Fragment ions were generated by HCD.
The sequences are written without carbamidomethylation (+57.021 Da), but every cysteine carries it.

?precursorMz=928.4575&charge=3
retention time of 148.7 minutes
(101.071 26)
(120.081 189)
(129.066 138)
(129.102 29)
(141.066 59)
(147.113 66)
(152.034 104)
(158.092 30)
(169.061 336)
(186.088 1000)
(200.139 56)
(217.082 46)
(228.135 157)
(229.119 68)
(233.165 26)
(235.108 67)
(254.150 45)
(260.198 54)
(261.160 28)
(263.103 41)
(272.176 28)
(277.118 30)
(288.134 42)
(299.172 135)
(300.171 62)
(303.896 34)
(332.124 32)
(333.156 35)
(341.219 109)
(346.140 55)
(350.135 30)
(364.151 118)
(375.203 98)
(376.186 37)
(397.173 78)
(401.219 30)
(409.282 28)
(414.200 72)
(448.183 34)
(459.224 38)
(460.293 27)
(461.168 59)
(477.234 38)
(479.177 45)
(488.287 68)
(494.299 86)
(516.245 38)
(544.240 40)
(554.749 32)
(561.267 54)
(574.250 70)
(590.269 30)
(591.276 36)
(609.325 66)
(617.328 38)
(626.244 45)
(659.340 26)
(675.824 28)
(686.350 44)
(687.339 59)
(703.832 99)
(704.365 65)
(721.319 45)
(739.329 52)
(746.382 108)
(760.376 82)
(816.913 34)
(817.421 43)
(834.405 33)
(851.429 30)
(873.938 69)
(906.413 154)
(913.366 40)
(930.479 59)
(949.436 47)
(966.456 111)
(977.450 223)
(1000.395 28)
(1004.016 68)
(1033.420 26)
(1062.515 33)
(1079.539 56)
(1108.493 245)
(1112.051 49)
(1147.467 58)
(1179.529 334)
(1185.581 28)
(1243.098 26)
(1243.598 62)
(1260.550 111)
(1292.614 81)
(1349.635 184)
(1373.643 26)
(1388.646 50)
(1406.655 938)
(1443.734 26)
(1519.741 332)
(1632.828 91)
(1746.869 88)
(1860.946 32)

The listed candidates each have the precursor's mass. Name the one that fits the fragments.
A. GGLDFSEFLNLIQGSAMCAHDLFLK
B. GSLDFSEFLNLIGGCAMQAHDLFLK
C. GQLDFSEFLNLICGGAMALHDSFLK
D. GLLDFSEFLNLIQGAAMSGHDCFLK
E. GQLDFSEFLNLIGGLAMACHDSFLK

Candidate E, GQLDFSEFLNLIGGLAMACHDSFLK. How many b and y ions does each candidate match? 6 for A, 2 for B, 22 for C, 2 for D and 30 for E.

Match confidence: very high
Interpreted peaks: 186.088 (b2), 1406.655 (y13), 169.061 (b2-NH3), 1179.529 (y10), 1519.741 (y14), 1108.493 (y9), 977.450 (y8), 120.081 (F immonium), 1349.635 (y12), 228.135 (internal LN), 906.413 (y7), 299.172 (b3), 364.151 (internal FSE), 341.219 (internal LNL), 746.382 (y6), 703.832 (y13++), 375.203 (internal FLN), 1632.828 (y15), 1746.869 (y16), 494.299 (y4), 760.376 (y14++), 1292.614 (y11), 397.173 (b4-NH3), 414.200 (b4), 873.938 (y16++), 488.287 (internal FLNL), 229.119 (internal LD), 1004.016 (y18++), 235.108 (internal FS), 609.325 (y5), 147.113 (y1), 1243.598 (y22++ isotope), 930.479 (y17++), 200.139 (internal LN-CO), 346.140 (internal FSE-H2O), 260.198 (y2), 561.267 (b5), 1388.646 (y13-H2O), 1112.051 (y20++), 217.082 (internal SE), 479.177 (internal DFSE), 817.421 (y15++ isotope), 263.103 (internal DF), 544.240 (b5-NH3), 477.234 (internal SEFL), 376.186 (internal LDF), 816.913 (y15++), 332.124 (internal DFS-H2O), 554.749 (y9++), 158.092 (a2), 590.269 (y10++), 350.135 (internal DFS), 277.118 (internal EF), 129.102 (y1-H2O), 261.160 (internal FL), 1185.581 (y21++), 101.071 (Q immonium), 233.165 (internal FL-CO), 1243.098 (y22++)